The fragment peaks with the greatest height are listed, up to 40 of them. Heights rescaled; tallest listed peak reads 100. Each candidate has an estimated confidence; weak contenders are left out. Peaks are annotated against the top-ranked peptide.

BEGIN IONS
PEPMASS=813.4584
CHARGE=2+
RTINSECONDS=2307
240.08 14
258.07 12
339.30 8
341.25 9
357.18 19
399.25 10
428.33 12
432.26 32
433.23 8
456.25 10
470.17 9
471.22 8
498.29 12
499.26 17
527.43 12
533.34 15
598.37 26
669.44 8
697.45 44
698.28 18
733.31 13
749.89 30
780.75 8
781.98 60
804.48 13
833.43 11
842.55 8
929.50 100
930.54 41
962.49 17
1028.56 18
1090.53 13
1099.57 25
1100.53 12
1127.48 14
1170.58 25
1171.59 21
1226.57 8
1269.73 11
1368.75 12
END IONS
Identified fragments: 929.50 = y9 | 697.45 = b7 | 930.54 = y9+i | 432.26 = y4 | 749.89 = y15^2 | 598.37 = b6 | 1170.58 = y12 | 1099.57 = y11 | 1171.59 = y12+i | 357.18 = b3 | 1028.56 = y10 | 698.28 = b7+i | 499.26 = a5 | 533.34 = y5 | 240.08 = b2-18 | 804.48 = precursor-18^2 | 733.31 = y7 | 527.43 = b5 | 428.33 = a4 | 1100.53 = y11+i | 258.07 = b2 | 1368.75 = y14 | 1269.73 = y13 | 456.25 = b4 | 433.23 = y4+i | 339.30 = b3-18 | 669.44 = a7
Candidate peptides:
- KEVVAAVPVAETPSTK 99%
Formula: C72H124N18O24; Precursor error: -0.8 ppm; Backbone bonds with an ion: 10 of 15; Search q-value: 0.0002; Protein match: Plasma membrane-associated cation-binding protein 2 (PCAP2, Q9LU05); Location: 129-144; Organism: Arabidopsis thaliana; Precursor neutral mass: 1624.902 Da; Order taken from the database: P8-V9, A10-E11, P13-K16

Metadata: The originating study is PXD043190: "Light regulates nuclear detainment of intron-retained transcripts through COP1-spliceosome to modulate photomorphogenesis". The sample originates from Arabidopsis thaliana. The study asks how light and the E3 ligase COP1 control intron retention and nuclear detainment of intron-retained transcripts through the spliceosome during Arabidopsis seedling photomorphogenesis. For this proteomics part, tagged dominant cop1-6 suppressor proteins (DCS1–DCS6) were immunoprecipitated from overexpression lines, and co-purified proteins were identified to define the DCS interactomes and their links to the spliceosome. Conditions of this sample: genotype: DCS6 overexpression (YFP tag); treatment: immunoprecipitation bait DCS6 (YFP tag). The digest was prepared with trypsin. Run on Orbitrap Fusion, fragmented with HCD. MS2 resolution: low (0.5 m/z tolerance).